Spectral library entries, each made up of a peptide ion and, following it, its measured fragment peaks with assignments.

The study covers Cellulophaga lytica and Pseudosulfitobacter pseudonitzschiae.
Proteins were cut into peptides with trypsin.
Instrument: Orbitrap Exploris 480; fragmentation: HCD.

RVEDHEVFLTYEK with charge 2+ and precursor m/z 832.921
129.102 31 y1-H2O
130.086 11 y1-NH3
136.076 16 imm(Y)
147.113 35 y1
258.145 24 y2-H2O
265.119 10 TY internal
276.156 27 y2
383.676 23 b6++
433.212 46 b7++
439.218 48 y3
492.746 16
500.246 84 b4
506.746 77 b8++
540.266 47 y4
563.291 36 b9++
592.315 11
604.807 100 b10-H2O++
613.814 24 b10++
637.306 14 b5
653.350 19 y5
686.338 9 b11-H2O++
686.840 12 b11-NH3++
695.343 11 b11++
759.861 19 b12++
760.368 21 b12++ M+1
766.350 24 b6
800.426 19 y6
823.911 33 prec-H2O++
824.415 59 prec-NH3++
865.418 39 b7
1012.483 26 b8
1097.571 15 a9
1125.574 40 b9
1165.588 28 y9
1208.614 13 b10-H2O
1226.618 25 b10
1267.547 10
1389.690 15 b11
1390.678 16
1518.741 12 b12
Confidence in the match: secure

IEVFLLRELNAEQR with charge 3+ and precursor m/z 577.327
102.055 3 imm(E)
120.081 5 imm(F)
129.102 2
175.119 4 y1
197.128 1
201.122 2
215.139 28 a2
219.150 2 VF-CO internal
233.165 1 FL-CO internal
243.134 34 b2
247.144 2 VF internal
261.158 1 FL internal
286.151 1 y2-NH3
303.178 11 y2
318.179 1
342.203 4 b3
355.069 2
360.228 1 VFL internal
411.721 1
503.255 2 y4
508.266 4 y8++
564.809 10 y9++
617.298 4 y5
621.352 17 y10++
686.374 2 y11-NH3++
694.886 59 y11++
730.372 2
735.912 2 y12-NH3++
744.421 100 y12++
799.936 6 y13-H2O++
800.438 7 y13-H2O++ M+1
808.942 50 y13++
822.439 2
859.427 3 y7
998.504 2 y8-NH3
1086.599 2
1111.583 2 y9-NH3
1185.661 4
1224.674 1 y10-NH3
1314.710 2
Confidence in the match: secure